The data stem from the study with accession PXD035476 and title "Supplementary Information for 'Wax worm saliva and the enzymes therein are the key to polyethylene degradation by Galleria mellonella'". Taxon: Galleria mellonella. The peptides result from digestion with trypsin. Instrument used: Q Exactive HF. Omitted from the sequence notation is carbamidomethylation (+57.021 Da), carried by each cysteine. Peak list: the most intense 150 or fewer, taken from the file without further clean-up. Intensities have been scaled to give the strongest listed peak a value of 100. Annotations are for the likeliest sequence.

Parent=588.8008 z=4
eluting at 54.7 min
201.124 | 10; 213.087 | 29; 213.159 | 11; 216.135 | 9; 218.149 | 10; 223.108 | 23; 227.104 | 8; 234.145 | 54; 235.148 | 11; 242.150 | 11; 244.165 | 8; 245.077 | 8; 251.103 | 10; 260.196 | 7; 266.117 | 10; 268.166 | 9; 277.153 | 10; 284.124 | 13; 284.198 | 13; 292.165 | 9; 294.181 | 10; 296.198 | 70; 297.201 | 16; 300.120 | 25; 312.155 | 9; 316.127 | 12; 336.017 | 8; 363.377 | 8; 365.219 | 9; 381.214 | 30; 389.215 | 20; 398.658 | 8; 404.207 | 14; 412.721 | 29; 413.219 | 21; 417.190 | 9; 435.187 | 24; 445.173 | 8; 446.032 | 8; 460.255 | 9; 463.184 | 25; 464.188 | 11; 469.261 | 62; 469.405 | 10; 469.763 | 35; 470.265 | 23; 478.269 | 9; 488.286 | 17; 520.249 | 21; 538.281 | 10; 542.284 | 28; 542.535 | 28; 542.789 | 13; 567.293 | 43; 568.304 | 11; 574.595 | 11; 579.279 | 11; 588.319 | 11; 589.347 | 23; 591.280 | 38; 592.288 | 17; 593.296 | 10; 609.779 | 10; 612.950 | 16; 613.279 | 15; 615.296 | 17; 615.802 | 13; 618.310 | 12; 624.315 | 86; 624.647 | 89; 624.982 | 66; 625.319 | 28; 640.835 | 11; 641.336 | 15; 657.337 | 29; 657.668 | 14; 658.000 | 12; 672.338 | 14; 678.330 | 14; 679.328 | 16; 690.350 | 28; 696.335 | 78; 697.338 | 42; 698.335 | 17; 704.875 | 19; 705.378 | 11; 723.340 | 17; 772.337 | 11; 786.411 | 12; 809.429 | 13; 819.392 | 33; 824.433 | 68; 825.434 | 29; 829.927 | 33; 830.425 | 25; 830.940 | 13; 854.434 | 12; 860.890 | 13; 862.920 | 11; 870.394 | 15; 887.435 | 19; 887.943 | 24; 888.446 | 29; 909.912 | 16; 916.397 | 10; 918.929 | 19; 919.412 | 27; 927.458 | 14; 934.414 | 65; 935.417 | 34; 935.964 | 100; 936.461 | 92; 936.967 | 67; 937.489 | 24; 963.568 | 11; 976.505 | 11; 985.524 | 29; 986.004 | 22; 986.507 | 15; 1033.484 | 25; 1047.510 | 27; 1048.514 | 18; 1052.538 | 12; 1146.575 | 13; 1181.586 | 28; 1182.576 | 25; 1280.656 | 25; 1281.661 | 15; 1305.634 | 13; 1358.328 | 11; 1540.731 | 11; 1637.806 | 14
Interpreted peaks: 234.145 [y2], 381.214 [y3], 567.293 [y4], 696.335 [y5], 824.433 [y6], 412.721 [y6++], 469.261 [y7++], 1052.538 [y8], 1181.586 [y9], 1280.656 [y10], 640.835 [y10++], 704.875 [y11++], 786.411 [y12++], 829.927 [y13++], 887.435 [y14++], 935.964 [y15++], 624.315 [y15+++], 657.337 [y16+++], 542.284 [y18++++], 284.124 [b3], 216.135 [y2-H2O], 678.330 [y5-H2O], 404.207 [y6-NH3++], 460.255 [y7-H2O++], 927.458 [y15-NH3++], 266.117 [b3-H2O], 213.087 [internal PD], 223.108 [internal SY-CO], 245.077 [internal ED], 251.103 [internal SY], 268.166 [internal APV], 292.165 [internal YK], 296.198 [internal PVV], 300.120 [internal PDS], 312.155 [internal VPD], 316.127 [internal EW], 463.184 [internal PDSY], 478.269 [internal SYKV], 591.280 [internal PDSYK], 690.350 [internal PDSYKV], 235.148 [y2 isotope], 297.201 [internal PVV isotope], 413.219 [y6++ isotope], 464.188 [internal PDSY isotope], 469.763 [y7++ isotope], 470.265 [y7++ 2nd isotope], 542.535 [y18++++ isotope], 542.789 [y18++++ 2nd isotope], 592.288 [internal PDSYK isotope], 593.296 [internal PDSYK 2nd isotope], 624.647 [y15+++ isotope], 624.982 [y15+++ 2nd isotope], 625.319 [y15+++ 3rd isotope], 641.336 [y10++ isotope], 657.668 [y16+++ isotope], 658.000 [y16+++ 2nd isotope], 697.338 [y5 isotope], 705.378 [y11++ isotope], 825.434 [y6 isotope], 830.425 [y13++ isotope], 887.943 [y14++ isotope], 888.446 [y14++ 2nd isotope], 936.461 [y15++ isotope], 936.967 [y15++ 2nd isotope], 1281.661 [y10 isotope]
Possible identities: {"DAPVVPDSYKVEDIKEWFSK": "high"}
PTMs: none
Formula: C109H162N24O34
Calculated mass: 2351.1685 Da
Protein match: Uncharacterized protein LOC113518937 (LOC113518937, A0A6J1X2E4)
Residues: 105-124
Residues the ladder does not order: D1-A2, S19-K20